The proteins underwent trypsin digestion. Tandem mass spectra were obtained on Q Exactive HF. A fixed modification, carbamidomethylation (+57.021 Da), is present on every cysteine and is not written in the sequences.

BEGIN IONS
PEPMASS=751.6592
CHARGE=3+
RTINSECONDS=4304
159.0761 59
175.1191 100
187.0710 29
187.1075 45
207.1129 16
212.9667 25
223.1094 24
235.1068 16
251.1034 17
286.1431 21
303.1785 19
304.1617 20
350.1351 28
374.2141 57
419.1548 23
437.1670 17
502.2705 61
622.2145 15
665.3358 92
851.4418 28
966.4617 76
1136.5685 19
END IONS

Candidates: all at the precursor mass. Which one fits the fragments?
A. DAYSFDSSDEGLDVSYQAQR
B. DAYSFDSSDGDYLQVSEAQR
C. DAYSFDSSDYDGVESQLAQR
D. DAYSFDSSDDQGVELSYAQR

The peptide is DAYSFDSSDEGLDVSYQAQR (A). Matched b and y ions: 11 for A, 6 for B, 6 for C and 6 for D.

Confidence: 99%
Fragment annotation: 159.0761 a(2) | 175.1191 y(1) | 187.0710 b(2) | 187.1075 VS internal | 207.1129 AY-CO internal | 223.1094 YS-CO internal | 235.1068 AY internal | 251.1034 YS internal | 303.1785 y(2) | 350.1351 b(3) | 374.2141 y(3) | 419.1548 b(4)-H2O | 437.1670 b(4) | 502.2705 y(4) | 665.3358 y(5) | 851.4418 y(7) | 966.4617 y(8) | 1136.5685 y(10)